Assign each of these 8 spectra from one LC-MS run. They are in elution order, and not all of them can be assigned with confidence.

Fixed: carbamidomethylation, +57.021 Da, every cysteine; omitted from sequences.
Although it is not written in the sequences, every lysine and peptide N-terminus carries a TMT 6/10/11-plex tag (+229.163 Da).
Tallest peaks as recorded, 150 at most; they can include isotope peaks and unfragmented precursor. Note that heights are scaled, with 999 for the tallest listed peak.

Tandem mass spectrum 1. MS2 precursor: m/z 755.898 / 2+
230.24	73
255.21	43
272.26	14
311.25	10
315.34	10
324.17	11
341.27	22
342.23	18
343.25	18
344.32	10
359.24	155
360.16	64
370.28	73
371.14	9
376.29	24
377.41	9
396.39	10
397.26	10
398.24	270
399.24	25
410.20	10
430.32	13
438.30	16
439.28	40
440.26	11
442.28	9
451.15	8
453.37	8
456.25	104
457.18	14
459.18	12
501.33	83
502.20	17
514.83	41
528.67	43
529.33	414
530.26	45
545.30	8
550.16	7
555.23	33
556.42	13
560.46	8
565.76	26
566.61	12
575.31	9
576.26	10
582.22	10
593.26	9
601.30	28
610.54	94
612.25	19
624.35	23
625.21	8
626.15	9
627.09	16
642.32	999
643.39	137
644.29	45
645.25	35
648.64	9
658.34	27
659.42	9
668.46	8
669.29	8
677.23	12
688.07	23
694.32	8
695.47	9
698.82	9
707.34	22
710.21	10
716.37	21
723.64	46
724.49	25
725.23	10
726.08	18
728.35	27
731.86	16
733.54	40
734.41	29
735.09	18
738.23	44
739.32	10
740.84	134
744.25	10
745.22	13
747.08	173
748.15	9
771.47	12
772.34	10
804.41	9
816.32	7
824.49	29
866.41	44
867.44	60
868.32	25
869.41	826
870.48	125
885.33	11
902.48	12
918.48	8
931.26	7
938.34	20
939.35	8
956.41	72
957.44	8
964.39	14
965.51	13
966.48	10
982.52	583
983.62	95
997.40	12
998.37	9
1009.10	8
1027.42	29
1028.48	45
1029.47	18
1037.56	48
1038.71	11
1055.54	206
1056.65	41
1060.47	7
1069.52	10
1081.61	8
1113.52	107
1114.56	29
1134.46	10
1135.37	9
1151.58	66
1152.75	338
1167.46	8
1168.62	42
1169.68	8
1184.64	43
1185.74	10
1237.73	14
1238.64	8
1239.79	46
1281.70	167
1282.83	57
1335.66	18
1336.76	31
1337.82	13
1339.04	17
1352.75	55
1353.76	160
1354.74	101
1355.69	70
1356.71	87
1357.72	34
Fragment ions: 359.24 (y3), 456.25 (y4), 555.23 (y5), 642.32 (y6), 982.52 (y9), 1113.52 (y10), 1184.64 (y11), 398.24 (b2), 529.33 (b3), 869.41 (b6), 956.41 (b7), 1055.54 (b8), 1152.75 (b9), 1336.76 (b11), 255.21 (y2-NH3), 341.27 (y3-H2O), 439.28 (y4-NH3), 624.35 (y6-H2O), 867.44 (y8-H2O), 1037.56 (b8-H2O), 370.28 (a2), 501.33 (a3), 747.08 (precursor-H2O^2), 399.24 (b2 isotope), 440.26 (y4-NH3 isotope), 457.18 (y4 isotope), 530.26 (b3 isotope), 556.42 (y5 isotope), 625.21 (y6-H2O isotope), 643.39 (y6 isotope), 870.48 (b6 isotope), 957.44 (b7 isotope), 983.62 (y9 isotope), 1038.71 (b8-H2O isotope), 1056.65 (b8 isotope), 1114.56 (y10 isotope), 1185.74 (y11 isotope), 1337.82 (b11 isotope)
Leading candidate: PAMPQDSVPSPR
P(correct): 99%
PTMs: only the fixed ones | Observed mass: 1509.781 Da | Residues the ladder does not order: P4-D6, S10-P11

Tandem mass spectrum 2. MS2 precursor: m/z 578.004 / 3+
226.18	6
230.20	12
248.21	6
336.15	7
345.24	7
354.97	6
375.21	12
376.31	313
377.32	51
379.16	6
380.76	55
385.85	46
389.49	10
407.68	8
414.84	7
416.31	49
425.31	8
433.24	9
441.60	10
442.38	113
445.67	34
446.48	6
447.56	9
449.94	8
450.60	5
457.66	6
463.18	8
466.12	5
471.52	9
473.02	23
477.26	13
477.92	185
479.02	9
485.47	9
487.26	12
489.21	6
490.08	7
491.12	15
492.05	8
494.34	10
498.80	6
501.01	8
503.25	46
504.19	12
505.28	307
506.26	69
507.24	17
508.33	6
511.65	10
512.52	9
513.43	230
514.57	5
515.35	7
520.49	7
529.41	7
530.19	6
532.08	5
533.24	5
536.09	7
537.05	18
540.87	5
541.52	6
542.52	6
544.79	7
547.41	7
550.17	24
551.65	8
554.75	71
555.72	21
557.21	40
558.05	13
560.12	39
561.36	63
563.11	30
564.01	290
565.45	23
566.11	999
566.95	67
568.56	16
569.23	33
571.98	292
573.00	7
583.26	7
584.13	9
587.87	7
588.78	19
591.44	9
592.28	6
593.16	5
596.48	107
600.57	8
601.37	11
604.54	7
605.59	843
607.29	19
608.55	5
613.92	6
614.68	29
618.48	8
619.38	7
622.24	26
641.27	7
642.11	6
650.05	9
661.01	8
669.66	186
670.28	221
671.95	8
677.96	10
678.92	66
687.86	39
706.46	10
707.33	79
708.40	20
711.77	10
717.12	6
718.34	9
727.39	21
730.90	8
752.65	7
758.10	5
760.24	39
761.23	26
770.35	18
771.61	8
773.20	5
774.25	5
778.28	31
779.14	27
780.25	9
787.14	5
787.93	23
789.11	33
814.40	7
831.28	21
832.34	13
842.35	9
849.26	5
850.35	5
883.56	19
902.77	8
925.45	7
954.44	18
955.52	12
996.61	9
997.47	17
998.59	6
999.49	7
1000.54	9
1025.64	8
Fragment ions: 376.31 (y1), 505.28 (y2), 707.33 (y4), 416.31 (b2), 442.38 (b6^2), 477.92 (b7^2), 564.01 (b9^2), 678.92 (b11^2), 605.59 (b10-H2O^2), 513.43 (b3 or b8^2), 571.98 (precursor-H2O^3), 377.32 (y1 isotope), 506.26 (y2 isotope)
Leading candidate: SVPQELAATTEK
P(correct): 99%
PTMs: only the fixed ones | Observed mass: 1730.990 Da | Specificity: one end was not made by the enzyme | Residues the ladder does not order: S1-V2, P3-L6

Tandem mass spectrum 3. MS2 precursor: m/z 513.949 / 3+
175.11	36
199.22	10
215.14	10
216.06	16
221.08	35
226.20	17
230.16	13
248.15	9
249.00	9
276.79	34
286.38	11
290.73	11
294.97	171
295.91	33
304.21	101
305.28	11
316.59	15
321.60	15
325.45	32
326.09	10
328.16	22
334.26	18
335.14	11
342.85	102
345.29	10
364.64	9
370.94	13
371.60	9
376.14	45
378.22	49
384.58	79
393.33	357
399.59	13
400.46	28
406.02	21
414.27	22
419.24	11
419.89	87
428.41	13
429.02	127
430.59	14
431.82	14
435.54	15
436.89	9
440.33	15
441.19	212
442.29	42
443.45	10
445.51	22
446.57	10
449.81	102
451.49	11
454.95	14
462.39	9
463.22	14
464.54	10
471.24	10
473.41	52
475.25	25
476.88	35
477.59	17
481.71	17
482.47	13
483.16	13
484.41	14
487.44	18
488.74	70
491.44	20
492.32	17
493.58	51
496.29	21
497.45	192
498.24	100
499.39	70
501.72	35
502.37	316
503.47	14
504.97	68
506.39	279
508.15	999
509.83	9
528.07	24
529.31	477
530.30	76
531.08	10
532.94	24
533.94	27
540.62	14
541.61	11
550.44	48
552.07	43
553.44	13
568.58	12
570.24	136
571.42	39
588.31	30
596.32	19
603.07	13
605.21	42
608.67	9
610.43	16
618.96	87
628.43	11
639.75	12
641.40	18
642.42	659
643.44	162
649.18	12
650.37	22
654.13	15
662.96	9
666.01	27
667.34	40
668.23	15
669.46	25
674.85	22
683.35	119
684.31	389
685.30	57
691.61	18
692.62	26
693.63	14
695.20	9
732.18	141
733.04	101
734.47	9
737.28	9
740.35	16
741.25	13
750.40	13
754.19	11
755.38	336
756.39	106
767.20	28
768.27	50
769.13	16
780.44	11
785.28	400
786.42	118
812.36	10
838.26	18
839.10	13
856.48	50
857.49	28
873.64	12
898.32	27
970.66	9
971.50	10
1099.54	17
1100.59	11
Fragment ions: 175.11 (y1), 304.21 (y2), 441.19 (y3), 221.08 (y3^2), 570.24 (y4), 684.31 (y5), 342.85 (y5^2), 785.28 (y6), 393.33 (y6^2), 898.32 (y7), 449.81 (y7^2), 506.39 (y8^2), 414.27 (b2), 529.31 (b3), 642.42 (b4), 755.38 (b5), 378.22 (b5^2), 856.48 (b6), 429.02 (b6^2), 550.44 (b8^2), 618.96 (b9^2), 683.35 (b10^2), 768.27 (y6-NH3), 497.45 (y8-H2O^2), 419.89 (b6-H2O^2), 508.15 (precursor-H2O^3), 442.29 (y3 isotope), 530.30 (b3 isotope), 571.42 (y4 isotope), 643.44 (b4 isotope), 685.30 (y5 isotope), 756.39 (b5 isotope), 769.13 (y6-NH3 isotope), 786.42 (y6 isotope), 857.49 (b6 isotope)
Leading candidate: IADLLTNEHER
P(correct): 99%
PTMs: only the fixed ones | Observed mass: 1538.825 Da | Specificity: one end was not made by the enzyme | Residues the ladder does not order: I1-A2

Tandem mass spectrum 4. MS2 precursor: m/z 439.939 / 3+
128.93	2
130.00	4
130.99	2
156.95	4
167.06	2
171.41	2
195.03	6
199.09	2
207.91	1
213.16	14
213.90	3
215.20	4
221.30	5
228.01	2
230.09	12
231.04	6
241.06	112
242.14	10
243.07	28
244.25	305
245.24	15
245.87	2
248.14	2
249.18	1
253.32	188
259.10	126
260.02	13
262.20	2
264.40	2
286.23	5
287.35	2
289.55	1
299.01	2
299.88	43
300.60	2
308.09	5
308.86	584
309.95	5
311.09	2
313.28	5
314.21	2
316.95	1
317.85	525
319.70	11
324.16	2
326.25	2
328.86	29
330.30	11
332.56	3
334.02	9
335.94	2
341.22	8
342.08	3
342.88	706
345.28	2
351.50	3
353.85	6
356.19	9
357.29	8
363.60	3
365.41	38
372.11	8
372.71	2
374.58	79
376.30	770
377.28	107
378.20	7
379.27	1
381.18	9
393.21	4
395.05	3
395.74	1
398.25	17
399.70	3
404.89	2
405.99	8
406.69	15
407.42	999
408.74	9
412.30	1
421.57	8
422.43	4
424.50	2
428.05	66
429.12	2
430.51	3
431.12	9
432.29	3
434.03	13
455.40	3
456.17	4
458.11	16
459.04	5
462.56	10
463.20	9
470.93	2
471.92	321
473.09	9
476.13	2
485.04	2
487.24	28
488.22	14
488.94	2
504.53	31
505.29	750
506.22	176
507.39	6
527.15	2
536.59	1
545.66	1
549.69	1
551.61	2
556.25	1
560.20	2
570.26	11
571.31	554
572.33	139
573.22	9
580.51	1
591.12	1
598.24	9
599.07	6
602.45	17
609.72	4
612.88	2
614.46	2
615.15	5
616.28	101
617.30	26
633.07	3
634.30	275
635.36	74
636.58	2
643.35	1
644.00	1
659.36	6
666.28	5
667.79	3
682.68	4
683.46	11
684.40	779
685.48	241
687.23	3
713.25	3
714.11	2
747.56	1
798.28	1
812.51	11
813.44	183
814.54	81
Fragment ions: 376.30 (y1), 505.29 (y2), 253.32 (y2^2), 634.30 (y3), 317.85 (y3^2), 571.31 (b3), 684.40 (b4), 342.88 (b4^2), 813.44 (b5), 407.42 (b5^2), 471.92 (b6^2), 487.24 (y2-H2O), 616.28 (y3-H2O), 365.41 (y4-H2O^2), 377.28 (y1 isotope), 506.22 (y2 isotope), 572.33 (b3 isotope), 635.36 (y3 isotope), 685.48 (b4 isotope), 814.54 (b5 isotope)
Leading candidate: LDLLEEK
P(correct): 99%
PTMs: only the fixed ones | Observed mass: 1316.795 Da | Residues the ladder does not order: L1-L3

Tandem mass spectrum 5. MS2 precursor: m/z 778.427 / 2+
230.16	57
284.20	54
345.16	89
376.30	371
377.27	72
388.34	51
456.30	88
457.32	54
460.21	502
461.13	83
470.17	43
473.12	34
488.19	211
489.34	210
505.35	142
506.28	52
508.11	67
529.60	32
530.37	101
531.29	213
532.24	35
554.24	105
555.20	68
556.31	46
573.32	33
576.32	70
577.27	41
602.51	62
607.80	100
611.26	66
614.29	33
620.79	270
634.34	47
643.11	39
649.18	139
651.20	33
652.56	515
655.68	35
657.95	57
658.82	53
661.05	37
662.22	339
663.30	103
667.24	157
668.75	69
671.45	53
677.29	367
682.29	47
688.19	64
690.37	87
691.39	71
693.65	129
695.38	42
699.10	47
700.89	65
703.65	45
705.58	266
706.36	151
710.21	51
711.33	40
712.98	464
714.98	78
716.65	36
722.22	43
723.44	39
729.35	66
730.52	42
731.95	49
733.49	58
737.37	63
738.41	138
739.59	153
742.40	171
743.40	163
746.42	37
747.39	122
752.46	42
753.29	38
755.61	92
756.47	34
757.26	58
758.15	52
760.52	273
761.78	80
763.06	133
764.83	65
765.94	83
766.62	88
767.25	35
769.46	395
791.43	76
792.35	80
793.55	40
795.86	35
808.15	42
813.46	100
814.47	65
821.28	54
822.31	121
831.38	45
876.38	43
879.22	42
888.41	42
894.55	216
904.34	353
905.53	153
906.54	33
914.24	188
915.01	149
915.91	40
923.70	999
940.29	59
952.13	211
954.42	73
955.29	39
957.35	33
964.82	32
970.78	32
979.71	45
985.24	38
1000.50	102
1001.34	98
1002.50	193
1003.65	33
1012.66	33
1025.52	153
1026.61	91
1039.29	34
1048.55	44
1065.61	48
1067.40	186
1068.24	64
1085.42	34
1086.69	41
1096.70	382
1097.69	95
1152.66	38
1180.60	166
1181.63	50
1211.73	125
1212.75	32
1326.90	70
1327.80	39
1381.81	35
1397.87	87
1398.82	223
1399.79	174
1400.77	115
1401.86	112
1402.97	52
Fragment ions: 376.30 (y1), 489.34 (y2), 652.56 (y3), 894.55 (y5), 1025.52 (y6), 1096.70 (y7), 1211.73 (y8), 345.16 (b1), 460.21 (b2), 531.29 (b3), 662.22 (b4), 904.34 (b6), 1067.40 (b7), 1180.60 (b8), 747.39 (a5), 769.46 (precursor-H2O^2), 377.27 (y1 isotope), 461.13 (b2 isotope), 532.24 (b3 isotope), 663.30 (b4 isotope), 905.53 (b6 isotope), 1026.61 (y6 isotope), 1068.24 (b7 isotope), 1097.69 (y7 isotope), 1181.63 (b8 isotope), 1212.75 (y8 isotope)
Leading candidate: DN[Deamidated]AMLEYLK
P(correct): 99%
PTMs: deamidation on N2 | Observed mass: 1554.839 Da | Residues the ladder does not order: L5-E6

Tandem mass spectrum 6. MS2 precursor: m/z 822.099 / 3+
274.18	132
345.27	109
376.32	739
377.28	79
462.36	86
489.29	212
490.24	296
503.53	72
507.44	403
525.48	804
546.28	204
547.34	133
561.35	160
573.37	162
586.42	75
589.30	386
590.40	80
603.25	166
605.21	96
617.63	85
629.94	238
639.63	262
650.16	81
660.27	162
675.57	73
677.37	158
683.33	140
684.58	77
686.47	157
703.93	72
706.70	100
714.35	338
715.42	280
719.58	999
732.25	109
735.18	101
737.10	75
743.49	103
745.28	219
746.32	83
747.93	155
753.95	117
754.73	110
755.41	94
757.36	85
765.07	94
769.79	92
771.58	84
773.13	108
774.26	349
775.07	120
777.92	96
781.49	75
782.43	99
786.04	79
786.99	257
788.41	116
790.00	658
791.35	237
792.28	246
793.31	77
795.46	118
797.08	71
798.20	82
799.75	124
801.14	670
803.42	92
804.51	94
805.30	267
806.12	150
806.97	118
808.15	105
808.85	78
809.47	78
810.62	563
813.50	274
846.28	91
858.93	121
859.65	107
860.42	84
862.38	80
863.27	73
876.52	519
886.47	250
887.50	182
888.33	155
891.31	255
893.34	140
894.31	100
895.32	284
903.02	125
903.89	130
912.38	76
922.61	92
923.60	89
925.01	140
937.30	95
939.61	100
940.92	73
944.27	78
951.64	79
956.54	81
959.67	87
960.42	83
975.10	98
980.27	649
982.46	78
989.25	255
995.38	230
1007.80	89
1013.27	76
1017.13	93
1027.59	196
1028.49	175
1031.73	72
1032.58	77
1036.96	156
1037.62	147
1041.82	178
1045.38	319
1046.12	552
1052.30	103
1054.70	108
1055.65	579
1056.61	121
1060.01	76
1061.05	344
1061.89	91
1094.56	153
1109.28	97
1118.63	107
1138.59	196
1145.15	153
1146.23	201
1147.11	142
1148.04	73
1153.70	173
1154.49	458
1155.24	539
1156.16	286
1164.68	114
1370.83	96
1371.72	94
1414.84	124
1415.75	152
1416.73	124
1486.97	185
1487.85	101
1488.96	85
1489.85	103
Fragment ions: none made
Leading candidate: unassigned
Observed mass: 2463.275 Da

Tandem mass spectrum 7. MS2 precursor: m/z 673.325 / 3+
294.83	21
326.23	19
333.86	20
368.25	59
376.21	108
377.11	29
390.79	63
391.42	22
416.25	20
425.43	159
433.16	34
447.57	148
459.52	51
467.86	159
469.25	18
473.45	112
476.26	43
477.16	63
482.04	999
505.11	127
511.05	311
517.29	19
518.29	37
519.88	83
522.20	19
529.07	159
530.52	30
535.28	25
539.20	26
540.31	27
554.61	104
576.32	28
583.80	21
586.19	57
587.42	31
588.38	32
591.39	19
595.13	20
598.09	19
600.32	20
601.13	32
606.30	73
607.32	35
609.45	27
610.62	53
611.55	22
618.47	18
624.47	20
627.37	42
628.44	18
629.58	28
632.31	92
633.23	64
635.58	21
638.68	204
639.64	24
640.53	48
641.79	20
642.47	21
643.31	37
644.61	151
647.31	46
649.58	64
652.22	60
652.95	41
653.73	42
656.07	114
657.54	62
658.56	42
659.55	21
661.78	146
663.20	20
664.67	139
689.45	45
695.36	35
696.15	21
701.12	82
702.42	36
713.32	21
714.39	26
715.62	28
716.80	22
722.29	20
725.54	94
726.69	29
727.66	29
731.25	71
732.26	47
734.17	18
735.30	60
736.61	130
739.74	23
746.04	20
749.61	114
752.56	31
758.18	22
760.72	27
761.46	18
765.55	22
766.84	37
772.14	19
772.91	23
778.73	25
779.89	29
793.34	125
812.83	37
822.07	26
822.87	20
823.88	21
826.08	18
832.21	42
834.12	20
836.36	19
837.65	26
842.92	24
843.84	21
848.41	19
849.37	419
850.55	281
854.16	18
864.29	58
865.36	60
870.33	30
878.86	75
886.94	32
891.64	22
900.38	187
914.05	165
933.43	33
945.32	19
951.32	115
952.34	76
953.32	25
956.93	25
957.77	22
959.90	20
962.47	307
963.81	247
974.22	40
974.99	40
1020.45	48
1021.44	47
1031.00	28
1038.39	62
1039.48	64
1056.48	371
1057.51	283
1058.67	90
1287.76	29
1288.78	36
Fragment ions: 731.25 (y6), 1056.48 (y9), 535.28 (b3), 606.30 (b4), 735.30 (b5), 849.37 (b6), 425.43 (b6^2), 962.47 (b7), 482.04 (b7^2), 1287.76 (b10), 644.61 (b10^2), 607.32 (b4 isotope), 850.55 (b6 isotope), 1057.51 (y9 isotope)
Leading candidate: FASAENIPDLPYDYSS
P(correct): 90%
PTMs: only the fixed ones | Observed mass: 2016.953 Da | Specificity: one end was not made by the enzyme | Residues the ladder does not order: F1-S3, P8-L10, P11-S16

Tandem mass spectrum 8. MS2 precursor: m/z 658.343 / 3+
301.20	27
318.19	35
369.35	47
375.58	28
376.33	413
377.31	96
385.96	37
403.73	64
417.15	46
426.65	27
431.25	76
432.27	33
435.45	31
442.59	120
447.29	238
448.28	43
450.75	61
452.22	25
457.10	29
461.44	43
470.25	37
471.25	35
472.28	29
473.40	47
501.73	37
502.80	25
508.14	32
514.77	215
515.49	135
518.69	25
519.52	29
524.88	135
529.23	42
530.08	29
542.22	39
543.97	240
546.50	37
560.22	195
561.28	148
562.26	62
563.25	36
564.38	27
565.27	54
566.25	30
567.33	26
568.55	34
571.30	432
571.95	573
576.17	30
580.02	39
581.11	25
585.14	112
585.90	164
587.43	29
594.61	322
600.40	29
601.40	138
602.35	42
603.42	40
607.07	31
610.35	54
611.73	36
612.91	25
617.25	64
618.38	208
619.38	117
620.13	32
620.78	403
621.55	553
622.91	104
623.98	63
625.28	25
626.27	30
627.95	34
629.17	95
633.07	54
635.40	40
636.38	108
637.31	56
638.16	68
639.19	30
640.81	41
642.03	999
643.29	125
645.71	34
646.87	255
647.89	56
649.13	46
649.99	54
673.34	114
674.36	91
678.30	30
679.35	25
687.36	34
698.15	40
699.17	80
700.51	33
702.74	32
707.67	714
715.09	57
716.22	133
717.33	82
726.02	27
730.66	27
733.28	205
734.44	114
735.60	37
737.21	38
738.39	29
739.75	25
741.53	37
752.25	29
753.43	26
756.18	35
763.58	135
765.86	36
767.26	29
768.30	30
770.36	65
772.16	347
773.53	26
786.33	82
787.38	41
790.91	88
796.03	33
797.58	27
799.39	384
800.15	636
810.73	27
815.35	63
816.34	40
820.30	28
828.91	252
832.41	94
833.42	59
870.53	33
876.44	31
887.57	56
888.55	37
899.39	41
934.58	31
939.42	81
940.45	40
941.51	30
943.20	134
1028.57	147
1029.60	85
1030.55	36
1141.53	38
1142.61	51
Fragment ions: 318.19 (y3), 431.25 (y4), 560.22 (y5), 673.34 (y6), 786.33 (y7), 887.57 (y8), 565.27 (b3), 636.38 (b4), 939.42 (b7), 543.97 (b8^2), 594.61 (b9^2), 707.67 (b11^2), 772.16 (b12^2), 828.91 (b13^2), 618.38 (b4-H2O), 642.03 (b10-H2O^2), 637.31 (b4 isotope), 787.38 (y7 isotope), 888.55 (y8 isotope), 940.45 (b7 isotope)
Leading candidate: ATYATSDFTLLELNNA
P(correct): 90%
PTMs: only the fixed ones | Observed mass: 1972.007 Da | Specificity: one end was not made by the enzyme | Residues the ladder does not order: A1-Y3, T5-D7, N14-A16

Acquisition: The analysed material came from Homo sapiens. Conditions of this sample: material: cells (streptavidin-enriched proximity-labeled proteins); genotype: doxycycline-inducible AT1R-APEX overexpression; extract: biotin-streptavidin enrichment; method: TMT multiplexed labeling, Orbitrap. Digestion enzyme: trypsin. How were the ions fragmented? By CID. Low-resolution MS/MS; allow 0.5 m/z on fragment masses.